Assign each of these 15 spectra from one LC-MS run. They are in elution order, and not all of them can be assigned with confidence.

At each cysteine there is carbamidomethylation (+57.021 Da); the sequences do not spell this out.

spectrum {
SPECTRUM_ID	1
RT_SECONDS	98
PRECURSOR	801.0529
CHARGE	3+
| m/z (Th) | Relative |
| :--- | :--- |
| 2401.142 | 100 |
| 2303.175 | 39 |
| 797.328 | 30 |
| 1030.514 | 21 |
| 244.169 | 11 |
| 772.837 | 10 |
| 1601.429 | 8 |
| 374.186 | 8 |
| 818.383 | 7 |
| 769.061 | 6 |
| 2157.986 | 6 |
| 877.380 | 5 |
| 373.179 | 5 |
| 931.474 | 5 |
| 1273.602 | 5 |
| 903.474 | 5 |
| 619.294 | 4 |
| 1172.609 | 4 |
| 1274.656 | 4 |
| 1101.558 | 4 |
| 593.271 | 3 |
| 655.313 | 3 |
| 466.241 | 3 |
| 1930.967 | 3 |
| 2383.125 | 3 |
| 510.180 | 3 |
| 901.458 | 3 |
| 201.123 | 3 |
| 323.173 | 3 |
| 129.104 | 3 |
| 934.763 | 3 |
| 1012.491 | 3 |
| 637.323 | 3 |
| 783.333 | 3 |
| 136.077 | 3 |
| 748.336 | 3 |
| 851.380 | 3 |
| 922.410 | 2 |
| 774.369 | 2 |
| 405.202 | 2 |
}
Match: YSGREPQLVTAATTTRS(+79.97)EEPK (40%); or YSGREPQLVTAATTT(+79.97)RSEEPK (20%); or YSGREPQLVTAATT(+79.97)TRSEEPK (20%); or YSGREPQLVTAAT(+79.97)TTRSEEPK (10%)
Positional isomers that this scan does not fully resolve.
Assignments for the first candidate: 244.169 (y2), 593.271 (b5), 818.383 (b7), 931.474 (b8), 466.241 (b8^2+), 1030.514 (b9), 637.323 (b12^2+), 2157.986 (b19), 129.104 (y1-H2O), 1101.558 (y10-H3PO4), 1172.609 (y11-H3PO4), 901.458 (b17-H3PO4^2+), 1930.967 (b18-H3PO4), 903.474 (a8), 2401.142 (precursor), 136.077 (imm Y)

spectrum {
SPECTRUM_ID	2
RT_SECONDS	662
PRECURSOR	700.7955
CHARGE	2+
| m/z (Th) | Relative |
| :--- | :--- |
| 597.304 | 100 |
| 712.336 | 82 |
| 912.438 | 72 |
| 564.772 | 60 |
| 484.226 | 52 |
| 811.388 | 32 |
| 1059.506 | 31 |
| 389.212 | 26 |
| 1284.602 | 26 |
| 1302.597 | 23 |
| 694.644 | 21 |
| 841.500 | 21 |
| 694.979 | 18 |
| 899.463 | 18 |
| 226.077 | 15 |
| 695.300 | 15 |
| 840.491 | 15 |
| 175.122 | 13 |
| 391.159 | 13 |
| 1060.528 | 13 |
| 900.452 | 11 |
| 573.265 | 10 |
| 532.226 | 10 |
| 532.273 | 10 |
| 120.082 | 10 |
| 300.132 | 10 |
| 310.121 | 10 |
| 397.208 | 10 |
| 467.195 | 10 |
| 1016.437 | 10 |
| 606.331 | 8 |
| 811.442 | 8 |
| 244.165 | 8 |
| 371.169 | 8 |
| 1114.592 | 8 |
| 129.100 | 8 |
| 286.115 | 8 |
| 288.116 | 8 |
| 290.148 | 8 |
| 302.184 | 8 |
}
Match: SSS(+79.97)FTVDIGHDR (65%); or S(+79.97)SSFTVDIGHDR (25%); or SS(+79.97)SFTVDIGHDR (10%)
Positional isomers that this scan does not fully resolve.
Assignments for the first candidate: 175.122 (y1), 290.148 (y2), 484.226 (y4), 597.304 (y5), 712.336 (y6), 912.438 (y8), 1059.506 (y9), 467.195 (y4-NH3), 695.300 (y6-NH3), 397.208 (y7-H2O^2+), 564.772 (y10-H3PO4^2+), 391.159 (b4-H3PO4), 120.082 (imm F)

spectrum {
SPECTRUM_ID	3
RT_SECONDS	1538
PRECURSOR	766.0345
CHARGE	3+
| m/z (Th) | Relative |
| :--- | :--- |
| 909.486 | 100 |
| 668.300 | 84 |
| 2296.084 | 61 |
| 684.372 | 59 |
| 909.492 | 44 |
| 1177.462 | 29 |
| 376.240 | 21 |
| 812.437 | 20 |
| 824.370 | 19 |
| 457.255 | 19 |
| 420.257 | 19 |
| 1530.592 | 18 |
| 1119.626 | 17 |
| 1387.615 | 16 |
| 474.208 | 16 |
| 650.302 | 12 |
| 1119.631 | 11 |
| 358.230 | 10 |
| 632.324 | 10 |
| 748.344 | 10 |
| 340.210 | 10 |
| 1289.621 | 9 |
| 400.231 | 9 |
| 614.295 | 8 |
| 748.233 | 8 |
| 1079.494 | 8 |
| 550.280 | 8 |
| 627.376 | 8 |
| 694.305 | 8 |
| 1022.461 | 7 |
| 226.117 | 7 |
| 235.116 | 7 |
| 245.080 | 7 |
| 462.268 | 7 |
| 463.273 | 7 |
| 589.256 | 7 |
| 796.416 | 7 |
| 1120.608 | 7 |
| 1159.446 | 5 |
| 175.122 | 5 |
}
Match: FS(+79.97)PHTNSAPSAPLPQGGIGGPAR (45%); or FSPHTNS(+79.97)APSAPLPQGGIGGPAR (35%); or FSPHT(+79.97)NSAPSAPLPQGGIGGPAR (10%)
Positional isomers that this scan does not fully resolve.
Assignments for the first candidate: 175.122 (y1), 400.231 (y4), 457.255 (y5), 684.372 (y8), 812.437 (y9), 909.492 (y10), 1119.626 (y12), 1177.462 (b11), 1387.615 (b13), 694.305 (b13^2+), 824.370 (b8-H3PO4), 1079.494 (b11-H3PO4), 1159.446 (b11-H2O), 1289.621 (b13-H3PO4), 2296.084 (precursor), 226.117 (internal GPA)

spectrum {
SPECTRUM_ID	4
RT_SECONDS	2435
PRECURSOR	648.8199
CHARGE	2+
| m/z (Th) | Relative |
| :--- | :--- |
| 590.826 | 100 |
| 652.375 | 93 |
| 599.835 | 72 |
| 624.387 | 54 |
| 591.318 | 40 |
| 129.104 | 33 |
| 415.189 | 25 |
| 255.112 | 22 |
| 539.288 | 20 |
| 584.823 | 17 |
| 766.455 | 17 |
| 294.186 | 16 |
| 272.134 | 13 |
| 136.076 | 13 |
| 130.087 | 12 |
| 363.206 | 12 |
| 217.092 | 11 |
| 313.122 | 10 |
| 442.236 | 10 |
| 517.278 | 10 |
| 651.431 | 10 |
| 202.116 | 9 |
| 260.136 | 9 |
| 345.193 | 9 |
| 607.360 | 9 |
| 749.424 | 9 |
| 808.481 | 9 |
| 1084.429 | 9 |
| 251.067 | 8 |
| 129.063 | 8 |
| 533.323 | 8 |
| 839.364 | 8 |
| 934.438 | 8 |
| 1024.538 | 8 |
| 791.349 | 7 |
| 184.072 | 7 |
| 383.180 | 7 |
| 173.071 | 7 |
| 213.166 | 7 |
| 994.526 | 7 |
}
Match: DRLGPLPSS(+79.97)FK (60%); or DRLGPLPS(+79.97)SFK (40%)
Positional isomers that this scan does not fully resolve.
Assignments for the first candidate: 294.186 (y2), 591.318 (y10^2+), 272.134 (b2), 442.236 (b4), 539.288 (b5), 652.375 (b6), 749.424 (b7), 130.087 (y1-NH3), 363.206 (y3-H3PO4), 255.112 (b2-NH3), 599.835 (precursor-H3PO4^2+)

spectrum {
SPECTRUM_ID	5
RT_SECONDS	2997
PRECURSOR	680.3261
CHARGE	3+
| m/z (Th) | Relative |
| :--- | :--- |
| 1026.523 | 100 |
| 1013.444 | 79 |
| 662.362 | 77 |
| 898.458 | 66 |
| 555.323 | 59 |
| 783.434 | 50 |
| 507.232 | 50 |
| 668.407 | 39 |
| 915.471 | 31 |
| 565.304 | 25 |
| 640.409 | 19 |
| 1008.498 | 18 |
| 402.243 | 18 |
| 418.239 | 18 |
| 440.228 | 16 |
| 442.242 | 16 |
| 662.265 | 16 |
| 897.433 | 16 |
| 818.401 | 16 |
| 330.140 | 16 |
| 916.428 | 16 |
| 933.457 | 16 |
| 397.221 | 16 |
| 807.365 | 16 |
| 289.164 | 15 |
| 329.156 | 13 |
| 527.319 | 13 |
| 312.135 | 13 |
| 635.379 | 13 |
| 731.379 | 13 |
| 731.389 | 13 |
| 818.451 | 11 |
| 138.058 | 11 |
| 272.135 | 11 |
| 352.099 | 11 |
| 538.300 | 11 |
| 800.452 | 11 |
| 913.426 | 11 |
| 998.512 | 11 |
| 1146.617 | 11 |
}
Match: GRDILLDDQPSS(+79.97)PYLGGR (98%)
Assignments: 289.164 (y3), 402.243 (y4), 565.304 (y5), 662.362 (y6), 1013.444 (y9), 507.232 (y9^2+), 913.426 (y16^2+), 329.156 (b3), 442.242 (b4), 555.323 (b5), 668.407 (b6), 783.434 (b7), 898.458 (b8), 1026.523 (b9), 272.135 (y3-NH3), 731.379 (y7-H3PO4), 818.401 (y8-H3PO4), 915.471 (y9-H3PO4), 312.135 (b3-NH3), 538.300 (b5-NH3), 1008.498 (b9-H2O), 640.409 (a6)

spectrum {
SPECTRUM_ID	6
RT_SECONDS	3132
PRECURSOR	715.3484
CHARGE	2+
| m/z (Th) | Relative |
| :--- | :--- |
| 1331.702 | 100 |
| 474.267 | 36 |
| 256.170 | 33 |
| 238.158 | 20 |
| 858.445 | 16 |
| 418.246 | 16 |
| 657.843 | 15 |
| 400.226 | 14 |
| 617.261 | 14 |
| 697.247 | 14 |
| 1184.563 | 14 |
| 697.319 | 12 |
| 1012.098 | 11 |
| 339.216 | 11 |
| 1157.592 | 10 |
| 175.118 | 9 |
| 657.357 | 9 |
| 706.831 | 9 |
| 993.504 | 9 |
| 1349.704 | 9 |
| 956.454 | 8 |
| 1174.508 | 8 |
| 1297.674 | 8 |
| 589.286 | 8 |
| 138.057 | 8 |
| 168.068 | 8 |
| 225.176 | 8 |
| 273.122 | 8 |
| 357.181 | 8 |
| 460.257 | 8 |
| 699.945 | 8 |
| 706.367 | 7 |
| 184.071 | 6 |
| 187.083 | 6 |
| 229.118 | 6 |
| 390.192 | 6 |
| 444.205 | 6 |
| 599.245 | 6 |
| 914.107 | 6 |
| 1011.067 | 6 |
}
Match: RLS(+79.97)GTFVDAIDR (90%)
Assignments: 175.118 (y1), 474.267 (y4), 589.286 (y5), 993.504 (y9), 273.122 (y2-NH3), 339.216 (b3-H3PO4), 858.445 (b8-H3PO4), 1157.592 (b11-H3PO4), 706.831 (precursor-NH3^2+)

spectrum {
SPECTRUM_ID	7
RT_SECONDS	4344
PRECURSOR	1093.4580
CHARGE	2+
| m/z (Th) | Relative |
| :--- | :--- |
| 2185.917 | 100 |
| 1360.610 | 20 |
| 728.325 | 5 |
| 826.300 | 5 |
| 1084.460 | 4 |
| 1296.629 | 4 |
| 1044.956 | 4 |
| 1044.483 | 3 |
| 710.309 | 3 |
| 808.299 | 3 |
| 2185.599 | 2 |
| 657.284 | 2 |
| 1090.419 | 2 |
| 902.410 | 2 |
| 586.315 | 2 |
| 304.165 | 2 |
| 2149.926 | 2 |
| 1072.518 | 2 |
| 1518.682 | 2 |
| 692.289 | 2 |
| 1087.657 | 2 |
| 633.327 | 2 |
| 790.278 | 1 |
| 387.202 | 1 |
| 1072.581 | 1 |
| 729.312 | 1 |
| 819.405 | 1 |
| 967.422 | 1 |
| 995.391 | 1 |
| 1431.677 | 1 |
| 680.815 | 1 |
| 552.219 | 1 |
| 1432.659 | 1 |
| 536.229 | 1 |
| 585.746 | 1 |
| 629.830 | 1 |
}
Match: ASGS(+79.97)PSTSAPPAEM(+15.99)WLTDER (70%); or AS(+79.97)GSPSTSAPPAEM(+15.99)WLTDER (15%)
Positional isomers that this scan does not fully resolve.
Assignments for the first candidate: 304.165 (y2), 633.327 (y5), 819.405 (y6), 1360.610 (y11), 680.815 (y11^2+), 1431.677 (y12), 1518.682 (y13), 902.410 (y16^2+), 826.300 (b9), 1296.629 (y11-CH4SO), 657.284 (b8-H3PO4), 728.325 (b9-H3PO4), 808.299 (b9-H2O), 1044.483 (precursor-H3PO4^2+), 1084.460 (precursor-H2O^2+), 2185.917 (precursor)

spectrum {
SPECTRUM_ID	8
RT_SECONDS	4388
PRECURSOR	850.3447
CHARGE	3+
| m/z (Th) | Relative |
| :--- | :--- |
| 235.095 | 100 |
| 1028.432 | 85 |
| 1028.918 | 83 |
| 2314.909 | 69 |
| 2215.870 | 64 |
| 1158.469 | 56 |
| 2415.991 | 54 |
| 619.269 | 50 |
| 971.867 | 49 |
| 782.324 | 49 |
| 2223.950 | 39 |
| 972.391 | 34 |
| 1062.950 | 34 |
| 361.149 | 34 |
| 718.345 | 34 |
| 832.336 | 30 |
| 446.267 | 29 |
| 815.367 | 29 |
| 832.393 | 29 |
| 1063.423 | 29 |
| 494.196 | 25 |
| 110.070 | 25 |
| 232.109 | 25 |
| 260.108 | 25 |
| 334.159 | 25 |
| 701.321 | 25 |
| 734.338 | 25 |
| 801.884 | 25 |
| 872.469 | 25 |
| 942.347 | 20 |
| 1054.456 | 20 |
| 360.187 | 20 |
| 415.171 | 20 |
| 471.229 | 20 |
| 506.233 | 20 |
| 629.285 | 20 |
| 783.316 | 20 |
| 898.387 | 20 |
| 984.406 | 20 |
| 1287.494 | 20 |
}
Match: (-17.03)-QHPCLYCTDENADAHFICVTD (90%)
Assignments: 235.095 (y2), 334.159 (y3), 494.196 (y4), 619.269 (b5), 782.324 (b6), 942.347 (b7), 1287.494 (b10), 971.867 (b16^2+), 1028.432 (b17^2+), 2215.870 (b18), 2314.909 (b19), 2415.991 (b20), 260.108 (internal CV), 110.070 (imm H)

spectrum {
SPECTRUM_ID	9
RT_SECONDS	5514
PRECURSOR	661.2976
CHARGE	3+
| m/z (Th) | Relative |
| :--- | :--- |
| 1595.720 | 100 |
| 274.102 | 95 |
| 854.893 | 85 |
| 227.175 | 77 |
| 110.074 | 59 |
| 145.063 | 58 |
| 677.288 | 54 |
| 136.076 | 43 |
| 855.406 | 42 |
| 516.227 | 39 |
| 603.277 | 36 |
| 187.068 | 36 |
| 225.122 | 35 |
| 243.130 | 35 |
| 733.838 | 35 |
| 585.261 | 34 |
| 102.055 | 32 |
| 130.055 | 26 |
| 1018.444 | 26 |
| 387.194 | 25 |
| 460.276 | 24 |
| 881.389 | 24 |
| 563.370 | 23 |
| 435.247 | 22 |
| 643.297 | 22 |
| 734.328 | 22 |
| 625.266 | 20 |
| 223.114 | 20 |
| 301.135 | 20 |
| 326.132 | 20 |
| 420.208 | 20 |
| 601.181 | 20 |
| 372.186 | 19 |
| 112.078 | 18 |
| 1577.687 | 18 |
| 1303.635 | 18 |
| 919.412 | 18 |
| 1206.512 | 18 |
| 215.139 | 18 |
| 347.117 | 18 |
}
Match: SGELEIFGMHYDFHDGK (99%)
Assignments: 603.277 (y5), 881.389 (y7), 1018.444 (y8), 1206.512 (y10), 677.288 (y11^2+), 733.838 (y12^2+), 1595.720 (y13), 854.893 (y14^2+), 919.412 (y15^2+), 145.063 (b2), 274.102 (b3), 387.194 (b4), 516.227 (b5), 1577.687 (y13-H2O), 326.132 (internal GMH), 102.055 (imm E), 110.074 (imm H), 136.076 (imm Y)

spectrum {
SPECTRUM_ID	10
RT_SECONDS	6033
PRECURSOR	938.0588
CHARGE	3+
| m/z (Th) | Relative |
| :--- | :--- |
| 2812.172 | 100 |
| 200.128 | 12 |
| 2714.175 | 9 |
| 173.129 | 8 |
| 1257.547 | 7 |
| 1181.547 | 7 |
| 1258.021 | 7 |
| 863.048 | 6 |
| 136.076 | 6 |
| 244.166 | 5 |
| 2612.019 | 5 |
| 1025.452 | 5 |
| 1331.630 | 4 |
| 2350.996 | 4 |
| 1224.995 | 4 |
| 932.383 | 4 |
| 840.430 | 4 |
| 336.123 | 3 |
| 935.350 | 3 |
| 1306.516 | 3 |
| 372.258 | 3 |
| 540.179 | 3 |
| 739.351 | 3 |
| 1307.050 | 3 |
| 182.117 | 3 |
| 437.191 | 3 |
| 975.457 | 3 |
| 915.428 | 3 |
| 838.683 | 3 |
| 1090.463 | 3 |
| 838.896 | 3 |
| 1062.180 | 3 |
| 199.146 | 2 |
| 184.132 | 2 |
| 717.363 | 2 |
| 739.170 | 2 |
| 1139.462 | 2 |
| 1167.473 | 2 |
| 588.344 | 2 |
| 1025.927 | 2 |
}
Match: SLYGDEGYGS(+79.97)RTDNNQEEESEKPK (55%); or SLYGDEGYGSRT(+79.97)DNNQEEESEKPK (35%)
Positional isomers that this scan does not fully resolve.
Assignments for the first candidate: 244.166 (y2), 372.258 (y3), 588.344 (y5), 975.457 (y8), 1331.630 (y11), 1224.995 (y21^2+), 2612.019 (y22), 1306.516 (y22^2+), 915.428 (y16-H3PO4^2+), 1025.452 (y18-H3PO4^2+), 2350.996 (y21-H3PO4), 1257.547 (y22-H3PO4^2+), 173.129 (a2), 932.383 (precursor-NH3^3+), 540.179 (internal S(+79.97)RTD), 136.076 (imm Y)

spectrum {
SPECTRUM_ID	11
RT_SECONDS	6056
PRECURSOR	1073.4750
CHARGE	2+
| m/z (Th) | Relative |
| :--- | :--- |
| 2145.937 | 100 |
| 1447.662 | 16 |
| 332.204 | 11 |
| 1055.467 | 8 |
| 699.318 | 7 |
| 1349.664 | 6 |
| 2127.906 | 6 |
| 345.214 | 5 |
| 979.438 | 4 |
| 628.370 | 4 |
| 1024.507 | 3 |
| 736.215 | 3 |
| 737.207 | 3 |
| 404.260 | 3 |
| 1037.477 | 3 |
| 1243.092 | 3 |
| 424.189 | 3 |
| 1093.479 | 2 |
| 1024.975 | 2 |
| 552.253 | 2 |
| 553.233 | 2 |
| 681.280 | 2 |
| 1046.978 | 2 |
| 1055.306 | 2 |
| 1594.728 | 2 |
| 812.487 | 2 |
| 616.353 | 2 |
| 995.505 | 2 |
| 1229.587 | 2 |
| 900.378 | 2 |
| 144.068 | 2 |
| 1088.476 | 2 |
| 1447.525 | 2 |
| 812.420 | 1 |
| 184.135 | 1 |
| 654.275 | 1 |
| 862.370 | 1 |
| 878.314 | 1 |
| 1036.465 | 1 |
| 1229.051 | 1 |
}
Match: AGFFEFPQEGGSPS(+79.97)PSVTPK (55%); or AGFFEFPQEGGS(+79.97)PSPSVTPK (35%)
Positional isomers that this scan does not fully resolve.
Assignments for the first candidate: 345.214 (y3), 628.370 (y6), 979.438 (y9), 1036.465 (y10), 1093.479 (y11), 1447.662 (y14), 1594.728 (y15), 862.370 (y16^2+), 552.253 (b5), 699.318 (b6), 995.505 (y11-H3PO4), 1349.664 (y14-H3PO4), 1024.507 (precursor-H3PO4^2+), 424.189 (internal FFE)

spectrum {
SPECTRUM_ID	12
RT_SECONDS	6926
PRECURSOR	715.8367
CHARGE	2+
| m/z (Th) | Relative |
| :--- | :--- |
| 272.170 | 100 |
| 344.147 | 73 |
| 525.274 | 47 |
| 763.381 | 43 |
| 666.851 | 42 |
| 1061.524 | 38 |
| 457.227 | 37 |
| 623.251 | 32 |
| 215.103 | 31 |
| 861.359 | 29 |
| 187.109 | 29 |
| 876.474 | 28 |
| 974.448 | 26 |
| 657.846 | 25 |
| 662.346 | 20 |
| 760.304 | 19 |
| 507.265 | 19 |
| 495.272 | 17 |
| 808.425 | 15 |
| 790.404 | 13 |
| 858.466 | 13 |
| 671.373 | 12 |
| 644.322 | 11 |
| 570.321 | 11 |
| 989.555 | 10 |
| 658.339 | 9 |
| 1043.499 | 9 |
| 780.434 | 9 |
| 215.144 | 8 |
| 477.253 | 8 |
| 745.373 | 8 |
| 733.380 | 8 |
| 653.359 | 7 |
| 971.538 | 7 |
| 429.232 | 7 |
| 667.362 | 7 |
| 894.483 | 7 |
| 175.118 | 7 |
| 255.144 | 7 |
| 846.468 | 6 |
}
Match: DVEIITHPSS(+79.97)PR (95%)
Assignments: 175.118 (y1), 272.170 (y2), 623.251 (y5), 760.304 (y6), 861.359 (y7), 974.448 (y8), 215.103 (b2), 344.147 (b3), 457.227 (b4), 570.321 (b5), 671.373 (b6), 808.425 (b7), 255.144 (y2-NH3), 525.274 (y5-H3PO4), 662.346 (y6-H3PO4), 763.381 (y7-H3PO4), 876.474 (y8-H3PO4), 989.555 (y9-H3PO4), 495.272 (y9-H3PO4^2+), 653.359 (b6-H2O), 790.404 (b7-H2O), 1061.524 (b10-H3PO4), 187.109 (a2), 429.232 (a4), 666.851 (precursor-H3PO4^2+)

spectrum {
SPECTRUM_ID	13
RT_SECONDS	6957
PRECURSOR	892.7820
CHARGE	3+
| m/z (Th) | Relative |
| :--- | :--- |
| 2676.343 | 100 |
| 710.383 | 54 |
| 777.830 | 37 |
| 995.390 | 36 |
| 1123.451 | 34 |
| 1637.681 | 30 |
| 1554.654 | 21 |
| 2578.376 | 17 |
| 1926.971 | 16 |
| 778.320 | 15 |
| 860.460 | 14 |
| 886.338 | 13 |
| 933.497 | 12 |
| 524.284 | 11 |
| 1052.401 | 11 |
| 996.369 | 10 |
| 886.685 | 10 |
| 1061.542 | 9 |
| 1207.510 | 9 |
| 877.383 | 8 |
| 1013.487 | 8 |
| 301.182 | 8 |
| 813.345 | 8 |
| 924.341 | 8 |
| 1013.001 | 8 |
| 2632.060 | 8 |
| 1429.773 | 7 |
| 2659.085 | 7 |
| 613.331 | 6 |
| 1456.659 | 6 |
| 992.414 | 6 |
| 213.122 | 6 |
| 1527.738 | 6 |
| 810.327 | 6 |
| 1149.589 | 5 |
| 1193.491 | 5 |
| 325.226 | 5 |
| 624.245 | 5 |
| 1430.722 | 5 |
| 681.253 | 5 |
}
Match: GGVNPVKPGTNQPGTLQGGGT(+79.97)RYVGGK (60%)
Assignments: 1527.738 (y15), 1013.001 (y20^2+), 524.284 (b6), 1149.589 (b12), 933.497 (y10-H3PO4), 1061.542 (y11-H3PO4), 1429.773 (y15-H3PO4), 1926.971 (y20-H3PO4)

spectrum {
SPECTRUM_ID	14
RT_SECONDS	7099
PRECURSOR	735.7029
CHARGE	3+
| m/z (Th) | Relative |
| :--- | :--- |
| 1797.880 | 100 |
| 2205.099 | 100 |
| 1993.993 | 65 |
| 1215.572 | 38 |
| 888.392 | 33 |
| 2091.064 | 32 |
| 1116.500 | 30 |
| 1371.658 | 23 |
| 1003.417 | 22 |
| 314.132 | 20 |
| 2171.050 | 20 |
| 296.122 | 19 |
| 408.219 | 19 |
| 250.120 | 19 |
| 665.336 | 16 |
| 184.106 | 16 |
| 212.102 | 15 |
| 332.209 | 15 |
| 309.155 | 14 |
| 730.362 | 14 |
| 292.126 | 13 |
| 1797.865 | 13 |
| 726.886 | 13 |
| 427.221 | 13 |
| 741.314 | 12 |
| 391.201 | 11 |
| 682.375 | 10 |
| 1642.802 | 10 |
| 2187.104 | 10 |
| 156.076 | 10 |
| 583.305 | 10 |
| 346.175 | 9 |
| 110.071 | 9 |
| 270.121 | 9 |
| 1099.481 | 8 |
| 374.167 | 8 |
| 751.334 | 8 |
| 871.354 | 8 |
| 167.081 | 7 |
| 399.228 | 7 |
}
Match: NPPVPSEIGVVLDFGREENH (99%)
Assignments: 156.076 (y1), 270.121 (y2), 888.392 (y7), 1003.417 (y8), 1116.500 (y9), 1215.572 (y10), 1371.658 (y12), 1797.880 (y16), 1993.993 (y18), 665.336 (y18^3+), 2091.064 (y19), 212.102 (b2), 309.155 (b3), 408.219 (b4), 1099.481 (y9-NH3), 292.126 (b3-NH3), 391.201 (b4-NH3), 184.106 (a2), 2205.099 (precursor), 296.122 (internal PSE-H2O), 314.132 (internal PSE), 583.305 (internal PSEIGV), 110.071 (imm H)

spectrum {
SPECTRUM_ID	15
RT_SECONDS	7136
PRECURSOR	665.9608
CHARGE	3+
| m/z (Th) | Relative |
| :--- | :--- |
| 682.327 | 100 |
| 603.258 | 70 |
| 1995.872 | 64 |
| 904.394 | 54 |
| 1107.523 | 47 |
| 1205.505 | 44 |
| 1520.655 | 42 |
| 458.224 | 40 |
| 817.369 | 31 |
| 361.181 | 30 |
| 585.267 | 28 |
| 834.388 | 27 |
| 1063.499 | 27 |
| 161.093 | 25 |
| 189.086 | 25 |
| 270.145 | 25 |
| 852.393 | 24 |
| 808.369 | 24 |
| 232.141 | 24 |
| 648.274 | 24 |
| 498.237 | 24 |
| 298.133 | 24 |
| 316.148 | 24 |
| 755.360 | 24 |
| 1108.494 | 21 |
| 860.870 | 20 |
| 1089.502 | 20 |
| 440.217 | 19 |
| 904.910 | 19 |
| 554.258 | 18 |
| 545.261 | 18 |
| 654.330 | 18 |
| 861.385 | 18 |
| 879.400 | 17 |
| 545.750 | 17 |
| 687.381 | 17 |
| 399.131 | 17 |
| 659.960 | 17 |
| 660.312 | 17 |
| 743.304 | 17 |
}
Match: TSSSLDSLPSATS(+79.97)PSHEGR (85%); or TSSSLDSLPSAT(+79.97)SPSHEGR (10%)
Positional isomers that this scan does not fully resolve.
Assignments for the first candidate: 232.141 (y2), 361.181 (y3), 498.237 (y4), 585.267 (y5), 682.327 (y6), 1205.505 (y11), 603.258 (y11^2+), 1520.655 (y14), 817.369 (y15^2+), 860.870 (y16^2+), 904.394 (y17^2+), 189.086 (b2), 852.393 (y8-H3PO4), 1107.523 (y11-H3PO4), 554.258 (y11-H3PO4^2+), 654.330 (y13-H3PO4^2+), 808.369 (y15-H2O^2+), 458.224 (b5-H2O), 161.093 (a2), 659.960 (precursor-H2O^3+), 1995.872 (precursor), 316.148 (internal SLD)

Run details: The study looks for phosphoproteins that act downstream of SnRK2 protein kinases in abscisic acid (ABA) signalling in the moss Physcomitrella patens. Phosphoproteomes of a SnRK2 quadruple knockout mutant were measured by label-free LC-MS/MS, presumably alongside wild type. Conditions of this sample: organism: Physcomitrella patens. Protein cleavage by trypsin. Acquisition was done on TripleTOF 5600.